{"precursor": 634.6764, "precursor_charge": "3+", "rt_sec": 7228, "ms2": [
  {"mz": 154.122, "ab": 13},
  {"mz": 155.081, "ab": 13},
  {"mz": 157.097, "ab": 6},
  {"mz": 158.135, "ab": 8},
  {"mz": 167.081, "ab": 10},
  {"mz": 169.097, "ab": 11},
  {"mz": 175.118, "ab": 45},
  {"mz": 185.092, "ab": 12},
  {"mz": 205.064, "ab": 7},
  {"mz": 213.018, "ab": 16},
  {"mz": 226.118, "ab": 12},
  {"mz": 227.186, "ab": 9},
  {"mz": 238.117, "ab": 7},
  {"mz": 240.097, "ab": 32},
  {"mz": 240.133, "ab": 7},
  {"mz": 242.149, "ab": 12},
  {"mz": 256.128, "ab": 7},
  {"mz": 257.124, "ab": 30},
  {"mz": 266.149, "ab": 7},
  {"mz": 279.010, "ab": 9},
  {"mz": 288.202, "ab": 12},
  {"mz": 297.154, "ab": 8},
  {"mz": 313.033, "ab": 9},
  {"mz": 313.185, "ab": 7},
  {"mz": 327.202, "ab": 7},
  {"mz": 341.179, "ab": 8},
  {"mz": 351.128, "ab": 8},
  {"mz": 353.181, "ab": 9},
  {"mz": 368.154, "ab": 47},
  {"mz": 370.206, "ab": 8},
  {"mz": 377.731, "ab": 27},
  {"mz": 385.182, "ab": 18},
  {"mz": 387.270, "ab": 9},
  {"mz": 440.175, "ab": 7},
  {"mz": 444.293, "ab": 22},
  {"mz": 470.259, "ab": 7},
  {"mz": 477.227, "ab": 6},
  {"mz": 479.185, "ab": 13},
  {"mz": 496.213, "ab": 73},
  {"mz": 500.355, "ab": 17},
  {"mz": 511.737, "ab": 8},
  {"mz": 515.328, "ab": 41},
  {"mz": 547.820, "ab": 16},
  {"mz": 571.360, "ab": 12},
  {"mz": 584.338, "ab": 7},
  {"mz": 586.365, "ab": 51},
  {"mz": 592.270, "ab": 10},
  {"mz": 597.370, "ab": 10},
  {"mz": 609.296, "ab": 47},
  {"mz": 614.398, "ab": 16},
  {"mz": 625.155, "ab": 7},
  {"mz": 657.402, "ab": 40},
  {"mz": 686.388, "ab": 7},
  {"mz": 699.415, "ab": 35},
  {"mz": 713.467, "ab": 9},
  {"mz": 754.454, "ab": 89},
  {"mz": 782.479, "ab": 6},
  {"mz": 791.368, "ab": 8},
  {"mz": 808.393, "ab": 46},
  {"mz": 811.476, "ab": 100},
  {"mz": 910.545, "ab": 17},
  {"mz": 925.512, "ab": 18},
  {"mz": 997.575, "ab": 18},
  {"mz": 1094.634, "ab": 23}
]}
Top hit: [Gln->pyro-Glu]-QQQQLQAPSVGPAAAAVVR
Confidence: near certain, 99%
Modified residues: cyclisation to pyroglutamate on the N-terminus
Molecular formula: C82H136N26O26
Mass error: -2.4 ppm
Share of listed intensity explained: 77%
Bonds covered: 14 of 18
Neutral mass: 1901.007 Da
Explained peaks: 175.118 is y1+ | 444.293 is y4+ | 515.328 is y5+ | 586.365 is y6+ | 657.402 is y7+ | 754.454 is y8+ | 377.731 is y8++ | 811.476 is y9+ | 910.545 is y10+ | 997.575 is y11+ | 1094.634 is y12+ | 547.820 is y12++ | 240.097 is b2+ | 368.154 is b3+ | 496.213 is b4+ | 609.296 is b5+ | 808.393 is b7+ | 351.128 is b3-NH3+ | 479.185 is b4-NH3+ | 592.270 is b5-NH3+ | 791.368 is b7-NH3+ | 155.081 is int(GP) | 157.097 is int(VG) | 167.081 is int(PS-H2O) | 169.097 is int(AP) | 185.092 is int(PS) | 226.118 is int(GPA) | 238.117 is int(APS-H2O) | 240.133 is int(PAA) | 242.149 is int(QL) | 256.128 is int(APS) | 257.124 is int(QQ) | 297.154 is int(QAP) | 313.185 is int(LQA) | 341.179 is int(PSVG) | 370.206 is int(QQL) | 385.182 is int(QQQ)

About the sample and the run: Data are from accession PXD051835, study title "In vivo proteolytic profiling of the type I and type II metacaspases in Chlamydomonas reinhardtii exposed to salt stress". Sample origin: Chlamydomonas reinhardtii. Recorded for this sample: material: cells; extract: N-terminal peptides enriched by strong cation exchange; mix: wild type (light label) and metacaspase mutant (heavy label). Enzyme used for proteolysis: trypsin. The fragmentation method was HCD, and the measurements were made on Q Exactive HF.